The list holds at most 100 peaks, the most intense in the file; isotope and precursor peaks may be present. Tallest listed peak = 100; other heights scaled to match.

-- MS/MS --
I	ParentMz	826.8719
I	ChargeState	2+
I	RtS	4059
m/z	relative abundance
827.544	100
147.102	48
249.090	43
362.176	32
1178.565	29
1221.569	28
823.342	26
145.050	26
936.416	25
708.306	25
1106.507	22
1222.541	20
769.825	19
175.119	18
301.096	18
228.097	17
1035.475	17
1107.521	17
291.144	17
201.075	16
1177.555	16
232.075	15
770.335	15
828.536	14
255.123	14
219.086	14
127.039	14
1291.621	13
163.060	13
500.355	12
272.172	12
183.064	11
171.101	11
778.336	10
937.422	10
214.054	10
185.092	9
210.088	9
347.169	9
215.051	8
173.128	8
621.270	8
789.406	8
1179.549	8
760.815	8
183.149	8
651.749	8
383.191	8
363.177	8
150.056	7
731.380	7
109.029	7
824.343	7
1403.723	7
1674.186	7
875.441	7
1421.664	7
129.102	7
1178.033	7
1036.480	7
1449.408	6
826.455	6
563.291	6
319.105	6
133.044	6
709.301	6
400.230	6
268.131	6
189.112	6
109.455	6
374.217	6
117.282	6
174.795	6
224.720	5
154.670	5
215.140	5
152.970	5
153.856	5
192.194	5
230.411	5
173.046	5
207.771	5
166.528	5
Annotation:
* 133.04 = immonium C(cam)
* 175.12 = y1
* 232.08 = b2
* 301.10 = b3-H2O
* 319.11 = b3
* 621.27 = y6
* 708.31 = y7
* 823.34 = y8
* 824.34 = y8 isotope
* 936.42 = y9
* 937.42 = y9 isotope
* 1035.48 = y10
* 1036.48 = y10 isotope
* 1221.57 = y12
* 1421.66 = y14
Leading candidate: AC(cam)SLGEVIDSGGTAC(cam)R
Probability: 99%
Elemental formula: C64H109N21O26S2; Mass error: -0.1 ppm; Share of listed intensity explained: 21%; Taxon: Chlamydomonas reinhardtii; Order not shown by the fragments: A1-C2, G5-E6, G11-C15

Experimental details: Sample species: Chlamydomonas reinhardtii. Conditions of this sample: strain: 21gr (CC-1690, mt+); genotype: wild type; material: cilia. Enzyme used for proteolysis: trypsin. For these measurements the instrument was Q Exactive HF and fragmentation was done by HCD.